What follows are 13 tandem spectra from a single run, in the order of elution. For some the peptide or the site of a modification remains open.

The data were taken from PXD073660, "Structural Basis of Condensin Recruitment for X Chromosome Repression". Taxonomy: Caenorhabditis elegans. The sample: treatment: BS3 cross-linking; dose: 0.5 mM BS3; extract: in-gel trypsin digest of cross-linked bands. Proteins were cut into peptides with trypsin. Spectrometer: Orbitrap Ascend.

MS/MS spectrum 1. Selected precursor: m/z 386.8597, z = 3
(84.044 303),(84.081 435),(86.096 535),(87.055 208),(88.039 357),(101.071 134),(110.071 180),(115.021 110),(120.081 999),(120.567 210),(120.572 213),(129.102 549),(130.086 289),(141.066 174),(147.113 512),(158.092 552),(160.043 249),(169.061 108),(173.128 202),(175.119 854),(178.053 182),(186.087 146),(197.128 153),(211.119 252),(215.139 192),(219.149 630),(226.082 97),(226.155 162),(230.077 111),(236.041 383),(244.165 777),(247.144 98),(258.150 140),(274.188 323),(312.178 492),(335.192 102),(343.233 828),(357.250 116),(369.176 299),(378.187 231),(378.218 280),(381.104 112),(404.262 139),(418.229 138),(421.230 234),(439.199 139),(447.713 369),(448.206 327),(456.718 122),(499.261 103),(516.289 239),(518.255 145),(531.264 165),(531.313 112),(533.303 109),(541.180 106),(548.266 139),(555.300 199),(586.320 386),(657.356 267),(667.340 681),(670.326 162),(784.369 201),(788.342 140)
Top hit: no confident match

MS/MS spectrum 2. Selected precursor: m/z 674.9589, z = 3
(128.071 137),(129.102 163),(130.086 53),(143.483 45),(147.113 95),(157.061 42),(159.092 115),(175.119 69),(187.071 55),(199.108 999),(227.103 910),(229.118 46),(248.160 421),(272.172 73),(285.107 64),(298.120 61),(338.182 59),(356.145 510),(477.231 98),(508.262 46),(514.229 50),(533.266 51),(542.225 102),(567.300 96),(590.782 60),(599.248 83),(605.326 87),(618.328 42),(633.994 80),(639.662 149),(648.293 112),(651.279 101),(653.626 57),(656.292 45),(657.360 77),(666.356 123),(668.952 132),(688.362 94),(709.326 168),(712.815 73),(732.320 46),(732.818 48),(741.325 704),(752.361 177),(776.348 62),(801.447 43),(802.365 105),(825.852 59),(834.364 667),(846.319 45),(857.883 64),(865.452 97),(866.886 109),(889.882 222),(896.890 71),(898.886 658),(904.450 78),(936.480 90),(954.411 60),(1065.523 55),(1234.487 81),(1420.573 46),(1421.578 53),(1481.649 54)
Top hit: (+26.02)-AEEWGEDDEAIM(+15.99)KNDTK, probability 0.85
Modifications: an acetaldehyde adduct on the N-terminus and oxidation on M12
Fragment ions: 129.102 = y1-H2O | 130.086 = y1-NH3 | 147.113 = y1 | 159.092 = immonium W | 187.071 = internal GE | 199.108 = a2 | 227.103 = b2 | 248.160 = y2 | 356.145 = b3 | 477.231 = y4 | 514.229 = a4 | 533.266 = y9²⁺ | 542.225 = b4 | 590.782 = y10²⁺ | 599.248 = b5 | 605.326 = y5 | 648.293 = y11²⁺ | 653.626 = prec-CH4SO³⁺ | 668.952 = prec-H2O³⁺ | 688.362 = y6-CH4SO | 709.326 = y13-CH4SO²⁺ | 712.815 = y12²⁺ | 732.320 = y13-H2O²⁺ | 732.818 = y13-NH3²⁺ | 741.325 = y13²⁺ | 752.361 = y6 | 801.447 = y7-CH4SO | 802.365 = y14-CH4SO²⁺ | 825.852 = y14-NH3²⁺ | 834.364 = y14²⁺ | 865.452 = y7 | 866.886 = y15-CH4SO²⁺ | 889.882 = y15-H2O²⁺ | 898.886 = y15²⁺ | 936.480 = y8 | 954.411 = y16-H2O²⁺ | 1065.523 = y9 | 1481.649 = y13

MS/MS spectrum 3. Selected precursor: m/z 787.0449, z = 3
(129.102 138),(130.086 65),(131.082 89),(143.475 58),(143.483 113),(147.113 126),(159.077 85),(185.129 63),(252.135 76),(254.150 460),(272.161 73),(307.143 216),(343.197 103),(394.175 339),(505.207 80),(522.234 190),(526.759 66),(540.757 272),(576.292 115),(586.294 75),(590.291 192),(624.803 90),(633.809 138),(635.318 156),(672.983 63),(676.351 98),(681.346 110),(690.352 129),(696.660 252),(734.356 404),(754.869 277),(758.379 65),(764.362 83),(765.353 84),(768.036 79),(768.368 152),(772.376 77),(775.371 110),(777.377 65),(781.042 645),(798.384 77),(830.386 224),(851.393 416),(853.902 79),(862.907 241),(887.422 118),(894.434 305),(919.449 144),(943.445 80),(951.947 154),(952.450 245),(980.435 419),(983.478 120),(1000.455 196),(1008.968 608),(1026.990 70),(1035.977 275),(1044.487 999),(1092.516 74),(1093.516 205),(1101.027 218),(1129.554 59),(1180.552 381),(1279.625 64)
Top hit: GTIANDKGE(+57.02)HVSIESEIQSC(+57.02)K, probability 0.50 / GTIANDKGEH(+57.02)VSIESEIQSC(+57.02)K, probability 0.10 / GTIANDK(+57.02)GEHVSIESEIQSC(+57.02)K, probability 0.10
The peaks do not settle the modification site.
Fragment ions (first sequence): 129.102 = y1-H2O | 130.086 = y1-NH3 | 131.082 = a2 | 147.113 = y1 | 159.077 = b2 | 185.129 = internal IA | 254.150 = b3-H2O | 272.161 = b3 | 307.143 = y2 | 343.197 = b4 | 394.175 = y3 | 505.207 = y4-NH3 | 522.234 = y4 | 540.757 = b10²⁺ | 590.291 = b11²⁺ | 624.803 = b12-H2O²⁺ | 633.809 = b12²⁺ | 635.318 = y5 | 681.346 = b13-H2O²⁺ | 690.352 = b13²⁺ | 696.660 = y18³⁺ | 734.356 = y19³⁺ | 754.869 = b14²⁺ | 764.362 = y6 | 768.036 = y20³⁺ | 768.368 = y20³⁺ M+1 | 781.042 = prec-H2O³⁺ | 798.384 = b15²⁺ | 830.386 = y14²⁺ | 851.393 = y7 | 853.902 = b16-H2O²⁺ | 862.907 = b16²⁺ | 894.434 = y15²⁺ | 919.449 = b17²⁺ | 943.445 = b9 | 951.947 = y16²⁺ | 952.450 = y16²⁺ M+1 | 980.435 = y8 | 983.478 = b18²⁺ | 1000.455 = y17-NH3²⁺ | 1008.968 = y17²⁺ | 1026.990 = b19²⁺ | 1035.977 = y18-NH3²⁺ | 1044.487 = y18²⁺ | 1092.516 = y19-NH3²⁺ | 1093.516 = y9 | 1101.027 = y19²⁺ | 1180.552 = y10 | 1279.625 = y11

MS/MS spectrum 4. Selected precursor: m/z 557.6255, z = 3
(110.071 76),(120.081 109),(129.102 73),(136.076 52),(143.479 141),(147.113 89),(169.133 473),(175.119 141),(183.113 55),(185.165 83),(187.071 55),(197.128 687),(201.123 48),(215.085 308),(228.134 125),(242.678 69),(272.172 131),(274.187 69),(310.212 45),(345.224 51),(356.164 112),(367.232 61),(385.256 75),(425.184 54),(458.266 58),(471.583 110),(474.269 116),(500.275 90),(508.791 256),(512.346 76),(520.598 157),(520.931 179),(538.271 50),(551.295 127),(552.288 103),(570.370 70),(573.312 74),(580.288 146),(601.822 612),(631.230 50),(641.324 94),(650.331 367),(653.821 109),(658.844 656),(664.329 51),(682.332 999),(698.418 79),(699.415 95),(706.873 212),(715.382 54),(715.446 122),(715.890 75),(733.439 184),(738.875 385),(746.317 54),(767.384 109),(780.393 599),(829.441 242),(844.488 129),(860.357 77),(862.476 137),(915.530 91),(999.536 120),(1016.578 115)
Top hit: no confident match

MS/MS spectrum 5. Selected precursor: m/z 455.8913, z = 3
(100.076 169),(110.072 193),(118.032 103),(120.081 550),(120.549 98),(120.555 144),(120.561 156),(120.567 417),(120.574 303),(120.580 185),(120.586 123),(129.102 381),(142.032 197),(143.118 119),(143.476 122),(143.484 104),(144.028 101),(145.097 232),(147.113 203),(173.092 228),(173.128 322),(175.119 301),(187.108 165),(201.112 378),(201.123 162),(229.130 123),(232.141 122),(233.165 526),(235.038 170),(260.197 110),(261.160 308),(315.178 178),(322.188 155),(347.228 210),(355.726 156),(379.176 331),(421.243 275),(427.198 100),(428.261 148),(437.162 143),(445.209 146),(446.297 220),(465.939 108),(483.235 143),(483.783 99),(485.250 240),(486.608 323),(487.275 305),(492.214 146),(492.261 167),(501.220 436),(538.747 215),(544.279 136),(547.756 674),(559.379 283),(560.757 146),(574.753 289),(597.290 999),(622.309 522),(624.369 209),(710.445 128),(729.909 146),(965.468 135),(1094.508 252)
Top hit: ATVED(-18.01)FVHYFR, probability 0.85
Modifications: dehydration on D5
Fragment ions: 110.072 = immonium H | 120.081 = immonium F | 145.097 = a2 | 173.092 = b2 | 175.119 = y1 | 322.188 = y2 | 483.235 = y7²⁺ | 485.250 = y3 | 538.747 = y8-H2O²⁺ | 547.756 = y8²⁺ | 597.290 = y9²⁺ | 622.309 = y4 | 965.468 = y7 | 1094.508 = y8

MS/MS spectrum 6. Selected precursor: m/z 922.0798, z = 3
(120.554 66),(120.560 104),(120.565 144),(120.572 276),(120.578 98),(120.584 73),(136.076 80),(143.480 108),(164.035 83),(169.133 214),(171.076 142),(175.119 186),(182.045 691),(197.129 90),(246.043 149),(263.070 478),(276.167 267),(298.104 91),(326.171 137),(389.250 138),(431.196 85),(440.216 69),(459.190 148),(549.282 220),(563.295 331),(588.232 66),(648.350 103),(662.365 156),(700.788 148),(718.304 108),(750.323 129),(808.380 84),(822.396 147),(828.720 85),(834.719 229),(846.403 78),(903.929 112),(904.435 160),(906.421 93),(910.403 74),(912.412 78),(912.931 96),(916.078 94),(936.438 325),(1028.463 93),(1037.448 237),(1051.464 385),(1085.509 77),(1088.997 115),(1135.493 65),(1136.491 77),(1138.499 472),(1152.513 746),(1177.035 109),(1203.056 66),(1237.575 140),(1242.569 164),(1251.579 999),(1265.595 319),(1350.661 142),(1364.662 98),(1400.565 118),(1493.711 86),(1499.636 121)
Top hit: DM(+15.99)PVENYDKYEVLTDNC(+57.02)VC(+71.04)ITR, probability 0.90
Modifications: oxidation on M2, carbamidomethylation on C17 and propionamide on C19
Fragment ions: 136.076 = immonium Y | 169.133 = internal PV-CO | 175.119 = y1 | 197.129 = internal PV | 263.070 = b2 | 276.167 = y2 | 326.171 = internal PVE | 389.250 = y3 | 431.196 = a4 | 440.216 = internal PVEN | 459.190 = b4 | 563.295 = y4 | 588.232 = b5 | 662.365 = y5 | 700.788 = b11²⁺ | 718.304 = internal PVENYD | 750.323 = b12²⁺ | 822.396 = y6 | 916.078 = prec-H2O³⁺ | 936.438 = y7 | 1051.464 = y8 | 1088.997 = y17²⁺ | 1135.493 = y9-NH3 | 1136.491 = y9-NH3 M+1 | 1152.513 = y9 | 1203.056 = y19²⁺ | 1242.569 = y20-H2O²⁺ | 1251.579 = y20²⁺ | 1265.595 = y10 | 1364.662 = y11 | 1400.565 = b11 | 1493.711 = y12 | 1499.636 = b12

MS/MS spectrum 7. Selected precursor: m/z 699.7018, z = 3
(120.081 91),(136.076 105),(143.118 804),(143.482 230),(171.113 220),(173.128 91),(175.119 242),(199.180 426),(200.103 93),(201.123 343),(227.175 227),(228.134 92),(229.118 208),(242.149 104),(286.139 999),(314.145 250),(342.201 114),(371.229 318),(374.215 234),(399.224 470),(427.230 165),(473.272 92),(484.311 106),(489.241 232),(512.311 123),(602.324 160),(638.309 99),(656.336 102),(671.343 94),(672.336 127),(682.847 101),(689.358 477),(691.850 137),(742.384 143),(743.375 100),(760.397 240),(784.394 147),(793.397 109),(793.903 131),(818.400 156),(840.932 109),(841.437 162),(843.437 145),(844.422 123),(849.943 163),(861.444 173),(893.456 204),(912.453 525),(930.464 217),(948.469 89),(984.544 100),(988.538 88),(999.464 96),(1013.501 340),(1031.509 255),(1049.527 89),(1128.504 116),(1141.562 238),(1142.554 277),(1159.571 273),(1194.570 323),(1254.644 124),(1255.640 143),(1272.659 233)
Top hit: no peptide assigned

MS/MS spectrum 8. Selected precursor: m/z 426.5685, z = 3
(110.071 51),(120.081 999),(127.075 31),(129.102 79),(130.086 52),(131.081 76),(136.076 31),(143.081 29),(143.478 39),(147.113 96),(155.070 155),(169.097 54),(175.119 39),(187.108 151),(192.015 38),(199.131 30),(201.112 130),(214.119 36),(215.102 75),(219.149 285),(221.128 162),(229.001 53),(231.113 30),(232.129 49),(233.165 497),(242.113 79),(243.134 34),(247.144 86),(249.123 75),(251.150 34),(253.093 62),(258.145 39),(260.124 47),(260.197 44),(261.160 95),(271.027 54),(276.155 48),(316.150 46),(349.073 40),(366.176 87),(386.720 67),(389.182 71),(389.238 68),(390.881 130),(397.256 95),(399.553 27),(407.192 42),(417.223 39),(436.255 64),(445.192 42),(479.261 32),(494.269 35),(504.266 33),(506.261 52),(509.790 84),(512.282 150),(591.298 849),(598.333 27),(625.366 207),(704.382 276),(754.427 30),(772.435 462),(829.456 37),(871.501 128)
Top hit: (+57.02)-TTFVFLDHLK, probability 0.70
Fragment ions: 110.071 = immonium H | 120.081 = immonium F | 129.102 = y1-H2O | 130.086 = y1-NH3 | 131.081 = a1 | 147.113 = y1 | 199.131 = y3²⁺ | 219.149 = internal FV-CO | 221.128 = internal TF-CO | 231.113 = internal TF-H2O | 232.129 = a2 | 233.165 = internal FL-CO | 242.113 = b2-H2O | 247.144 = internal FV | 249.123 = internal TF | 251.150 = internal HL | 253.093 = internal DH | 260.124 = b2 | 260.197 = y2 | 261.160 = internal FL | 366.176 = internal LDH | 386.720 = y6²⁺ | 389.182 = b3-H2O | 397.256 = y3 | 407.192 = b3 | 436.255 = y7²⁺ | 479.261 = internal LDHL | 494.269 = y4-H2O | 506.261 = b4 | 509.790 = y8²⁺ | 512.282 = y4 | 625.366 = y5 | 754.427 = y6-H2O | 772.435 = y6 | 871.501 = y7

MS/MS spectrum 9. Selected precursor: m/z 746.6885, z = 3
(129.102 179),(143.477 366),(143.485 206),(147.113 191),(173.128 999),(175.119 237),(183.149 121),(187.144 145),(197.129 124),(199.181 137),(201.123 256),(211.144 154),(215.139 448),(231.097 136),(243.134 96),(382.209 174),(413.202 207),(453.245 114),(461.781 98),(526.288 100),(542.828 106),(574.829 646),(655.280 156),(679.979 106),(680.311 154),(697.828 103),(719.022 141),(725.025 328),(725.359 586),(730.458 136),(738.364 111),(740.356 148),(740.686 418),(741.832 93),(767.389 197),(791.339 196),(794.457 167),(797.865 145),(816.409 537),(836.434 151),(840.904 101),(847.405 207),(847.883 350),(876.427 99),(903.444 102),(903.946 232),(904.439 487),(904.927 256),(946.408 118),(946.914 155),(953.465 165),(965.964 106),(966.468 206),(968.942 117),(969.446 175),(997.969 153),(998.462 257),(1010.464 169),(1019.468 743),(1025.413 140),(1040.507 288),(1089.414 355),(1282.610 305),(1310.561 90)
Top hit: SITEIIAEADNNIPSEQIDK with a potassium ion in place of a proton (+37.956 Da) (unlocalised), probability 0.40
Fragment ions: 129.102 = y1-H2O | 147.113 = y1 | 173.128 = a2 | 201.123 = b2 | 413.202 = b4-H2O | 526.288 = b5-H2O | 679.979 = y18³⁺ | 680.311 = y18³⁺ M+1 | 740.686 = prec-H2O³⁺ | 791.339 = y14²⁺ | 816.409 = y7 | 847.883 = y15²⁺ | 968.942 = y17²⁺ | 969.446 = y17²⁺ M+1 | 1010.464 = y18-H2O²⁺ | 1019.468 = y18²⁺ | 1310.561 = y11

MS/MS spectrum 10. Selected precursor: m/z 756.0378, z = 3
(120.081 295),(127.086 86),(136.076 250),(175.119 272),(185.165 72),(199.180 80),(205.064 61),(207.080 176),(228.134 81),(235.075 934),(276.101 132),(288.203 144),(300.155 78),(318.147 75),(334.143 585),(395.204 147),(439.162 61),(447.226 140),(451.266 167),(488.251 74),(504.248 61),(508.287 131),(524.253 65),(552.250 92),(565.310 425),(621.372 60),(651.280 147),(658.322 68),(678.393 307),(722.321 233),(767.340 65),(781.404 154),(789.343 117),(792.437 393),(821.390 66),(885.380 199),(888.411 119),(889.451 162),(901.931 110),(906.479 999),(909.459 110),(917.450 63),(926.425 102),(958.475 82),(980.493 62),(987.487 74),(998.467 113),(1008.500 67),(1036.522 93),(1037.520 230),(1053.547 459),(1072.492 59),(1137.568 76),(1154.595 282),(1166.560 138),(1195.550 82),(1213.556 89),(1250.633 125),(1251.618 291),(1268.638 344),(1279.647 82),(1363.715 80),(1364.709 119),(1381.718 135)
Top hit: AM(+31.99)VIGM(+15.99)AYLNTFNNLNYLR, probability 0.85
Modifications: dioxidation on M2 and oxidation on M6
Fragment ions: 120.081 = immonium F | 136.076 = immonium Y | 175.119 = y1 | 205.064 = internal GM(+15.99) | 207.080 = a2 | 228.134 = internal LN | 235.075 = b2 | 276.101 = internal GM(+15.99)A | 288.203 = y2 | 318.147 = internal IGM(+15.99) | 334.143 = b3 | 439.162 = internal GM(+15.99)AY | 447.226 = b4 | 451.266 = y3 | 504.248 = b5 | 565.310 = y4 | 651.280 = b6 | 658.322 = b7-CH4SO | 678.393 = y5 | 722.321 = b7 | 792.437 = y6 | 821.390 = b8-CH4SO | 885.380 = b8 | 889.451 = y7-NH3 | 901.931 = y15-NH3²⁺ | 906.479 = y7 | 958.475 = y16-NH3²⁺ | 998.467 = b9 | 1036.522 = y8-NH3 | 1053.547 = y8 | 1137.568 = y9-NH3 | 1154.595 = y9 | 1195.550 = b11-H2O | 1213.556 = b11 | 1250.633 = y10-H2O | 1251.618 = y10-NH3 | 1268.638 = y10 | 1363.715 = y11-H2O | 1364.709 = y11-H2O M+1 | 1381.718 = y11

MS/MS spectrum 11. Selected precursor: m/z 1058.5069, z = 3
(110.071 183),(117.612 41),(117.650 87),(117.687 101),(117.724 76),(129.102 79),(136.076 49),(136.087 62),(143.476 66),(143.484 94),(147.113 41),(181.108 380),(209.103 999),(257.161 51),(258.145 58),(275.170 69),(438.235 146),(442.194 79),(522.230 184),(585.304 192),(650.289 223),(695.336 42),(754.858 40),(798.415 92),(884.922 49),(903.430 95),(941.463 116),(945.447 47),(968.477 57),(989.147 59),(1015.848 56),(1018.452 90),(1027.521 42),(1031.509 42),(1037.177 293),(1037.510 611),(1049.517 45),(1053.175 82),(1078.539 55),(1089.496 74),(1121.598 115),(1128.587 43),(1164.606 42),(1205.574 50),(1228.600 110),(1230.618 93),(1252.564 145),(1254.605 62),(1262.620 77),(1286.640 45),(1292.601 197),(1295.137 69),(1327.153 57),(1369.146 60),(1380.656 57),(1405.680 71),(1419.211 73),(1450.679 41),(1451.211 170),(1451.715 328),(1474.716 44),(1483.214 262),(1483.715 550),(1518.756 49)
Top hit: HAPTDQPGVDAYKQM(+15.99)LISMLM(+31.99)NVFYQK, probability 0.60 / HAPTDQPGVDAYKQM(+15.99)LISM(+31.99)LMNVFYQK, probability 0.30
The peaks do not settle the modification site.
Fragment ions (first sequence): 110.071 = immonium H | 129.102 = y1-H2O | 136.076 = immonium Y | 147.113 = y1 | 181.108 = a2 | 209.103 = b2 | 257.161 = y2-H2O | 258.145 = y2-NH3 | 275.170 = y2 | 438.235 = y3 | 442.194 = internal PTDQ | 522.230 = b5 | 585.304 = y4 | 650.289 = b6 | 754.858 = b14²⁺ | 798.415 = y6 | 884.922 = b16²⁺ | 903.430 = b9 | 941.463 = b17²⁺ | 989.147 = y25³⁺ | 1018.452 = b10 | 1037.177 = prec-CH4SO³⁺ | 1037.510 = prec-CH4SO³⁺ M+1 | 1078.539 = y17²⁺ | 1089.496 = b11 | 1205.574 = y9 | 1230.618 = y21-CH4SO²⁺ | 1252.564 = b12 | 1262.620 = y21²⁺ | 1292.601 = y10 | 1380.656 = b13 | 1405.680 = y11 | 1451.211 = y25-CH4SO²⁺ | 1451.715 = y25-CH4SO²⁺ M+1 | 1483.214 = y25²⁺ | 1483.715 = y25²⁺ M+1

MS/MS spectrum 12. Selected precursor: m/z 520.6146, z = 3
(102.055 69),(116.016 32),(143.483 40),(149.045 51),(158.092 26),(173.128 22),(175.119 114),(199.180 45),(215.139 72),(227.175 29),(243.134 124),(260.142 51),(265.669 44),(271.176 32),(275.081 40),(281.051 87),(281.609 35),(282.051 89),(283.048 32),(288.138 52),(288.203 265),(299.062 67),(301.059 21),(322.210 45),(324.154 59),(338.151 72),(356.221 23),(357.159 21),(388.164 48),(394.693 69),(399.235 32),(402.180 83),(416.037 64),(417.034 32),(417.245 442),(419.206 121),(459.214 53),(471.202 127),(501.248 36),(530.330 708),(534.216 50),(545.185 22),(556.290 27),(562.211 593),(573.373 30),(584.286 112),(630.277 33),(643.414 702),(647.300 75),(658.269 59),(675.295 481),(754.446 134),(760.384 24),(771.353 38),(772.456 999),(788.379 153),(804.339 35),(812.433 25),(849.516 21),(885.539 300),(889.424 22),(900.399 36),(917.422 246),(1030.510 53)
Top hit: (+43.01)-MINC(+57.02)LLELLELR, probability 0.80
Fragment ions: 102.055 = immonium E | 158.092 = y1-NH3 | 175.119 = y1 | 199.180 = internal LL-CO | 215.139 = internal LE-CO | 227.175 = internal LL | 243.134 = internal LE | 260.142 = a2 | 265.669 = y4²⁺ | 271.176 = y2-NH3 | 275.081 = internal NC(+57.02) | 288.138 = b2 | 288.203 = y2 | 322.210 = y5²⁺ | 388.164 = internal INC(+57.02) | 399.235 = y3-H2O | 402.180 = b3 | 417.245 = y3 | 501.248 = internal INC(+57.02)L | 530.330 = y4 | 534.216 = a4 | 545.185 = b4-NH3 | 562.211 = b4 | 643.414 = y5 | 647.300 = a5 | 658.269 = b5-NH3 | 675.295 = b5 | 754.446 = y6-H2O | 760.384 = a6 | 771.353 = b6-NH3 | 772.456 = y6 | 788.379 = b6 | 885.539 = y7 | 889.424 = a7 | 900.399 = b7-NH3 | 917.422 = b7 | 1030.510 = b8

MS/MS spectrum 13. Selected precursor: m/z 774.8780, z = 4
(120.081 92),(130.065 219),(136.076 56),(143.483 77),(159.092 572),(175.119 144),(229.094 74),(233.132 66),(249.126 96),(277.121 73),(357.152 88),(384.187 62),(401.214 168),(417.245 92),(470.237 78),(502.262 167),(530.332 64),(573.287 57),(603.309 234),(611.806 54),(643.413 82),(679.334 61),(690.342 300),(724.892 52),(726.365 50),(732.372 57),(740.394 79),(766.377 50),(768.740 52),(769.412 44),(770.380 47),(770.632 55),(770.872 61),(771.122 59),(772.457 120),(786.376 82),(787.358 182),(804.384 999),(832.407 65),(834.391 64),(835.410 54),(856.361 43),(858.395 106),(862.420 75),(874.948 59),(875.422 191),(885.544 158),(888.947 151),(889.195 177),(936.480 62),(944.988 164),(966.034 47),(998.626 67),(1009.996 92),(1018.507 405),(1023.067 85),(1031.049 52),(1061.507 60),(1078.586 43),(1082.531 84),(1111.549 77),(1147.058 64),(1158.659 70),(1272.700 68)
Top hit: NNQLLLIKSFH(+57.02)NFFDM(+15.99)WANSTTPER, probability 0.30 / NNQLLLIK(+57.02)SFHNFFDM(+15.99)WANSTTPER, probability 0.30 / NNQLLLIKSFHNFFD(+57.02)M(+15.99)WANSTTPER, probability 0.05
The peaks do not settle the modification site.
Fragment ions (first sequence): 120.081 = immonium F | 159.092 = immonium W | 175.119 = y1 | 229.094 = b2 | 357.152 = b3 | 384.187 = y3-NH3 | 401.214 = y3 | 470.237 = b4 | 502.262 = y4 | 603.309 = y5 | 679.334 = b16³⁺ | 690.342 = y6 | 770.380 = prec-H2O⁴⁺ | 770.632 = prec-H2O⁴⁺ M+1 | 786.376 = y7-H2O | 787.358 = y7-NH3 | 804.384 = y7 | 858.395 = y8-NH3 | 875.422 = y8 | 936.480 = b15-NH3²⁺ | 944.988 = b15²⁺ | 1009.996 = b16-NH3²⁺ | 1018.507 = b16²⁺ | 1061.507 = y9 | 1111.549 = b17²⁺ | 1147.058 = b18²⁺